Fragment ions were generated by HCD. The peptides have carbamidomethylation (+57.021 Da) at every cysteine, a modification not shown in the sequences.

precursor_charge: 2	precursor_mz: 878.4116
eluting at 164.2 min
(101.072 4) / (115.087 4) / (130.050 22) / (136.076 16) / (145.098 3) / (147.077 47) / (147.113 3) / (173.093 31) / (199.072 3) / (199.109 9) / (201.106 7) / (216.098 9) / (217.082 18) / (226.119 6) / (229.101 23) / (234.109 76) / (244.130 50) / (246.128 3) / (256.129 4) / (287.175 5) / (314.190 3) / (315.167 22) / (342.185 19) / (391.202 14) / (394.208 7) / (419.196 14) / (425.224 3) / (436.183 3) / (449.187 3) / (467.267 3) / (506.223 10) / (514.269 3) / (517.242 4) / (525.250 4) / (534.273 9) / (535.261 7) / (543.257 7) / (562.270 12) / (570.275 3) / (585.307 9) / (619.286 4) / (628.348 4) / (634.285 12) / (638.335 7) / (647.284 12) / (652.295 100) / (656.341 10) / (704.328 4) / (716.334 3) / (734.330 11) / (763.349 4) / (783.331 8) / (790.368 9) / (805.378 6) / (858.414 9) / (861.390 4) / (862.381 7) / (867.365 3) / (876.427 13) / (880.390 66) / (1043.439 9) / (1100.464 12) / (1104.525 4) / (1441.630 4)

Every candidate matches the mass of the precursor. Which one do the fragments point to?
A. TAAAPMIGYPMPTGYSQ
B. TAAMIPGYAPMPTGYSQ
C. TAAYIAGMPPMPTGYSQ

TAAAPMIGYPMPTGYSQ (A). Matched b and y fragment ions: 14 for A, 11 for B and 9 for C.

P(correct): 99%
What each peak is: immonium Q 101.07, y1-NH3 130.05, immonium Y 136.08, a2 145.10, y1 147.08, b2 173.09, int(PT) 199.11, int(PM-CO) 201.11, y2-H2O 216.10, y2-NH3 217.08, b3-H2O 226.12, int(PM) 229.10, y2 234.11, b3 244.13, int(PTG) 256.13, b4 315.17, int(PMI) 342.19, b5-H2O 394.21, int(PTGY) 419.20, y4-H2O 436.18, int(GYPM) 449.19, int(PTGYS) 506.22, b6-H2O 525.25, b6 543.26, int(PMIGY) 562.27, a7 628.35, y6-H2O 634.29, b7-H2O 638.34, int(PMPTGY) 647.28, y6 652.30, b7 656.34, y7 783.33, b9-H2O 858.41, y8-H2O 862.38, b9 876.43, y8 880.39, y9 1043.44, y10 1100.46, b11 1104.53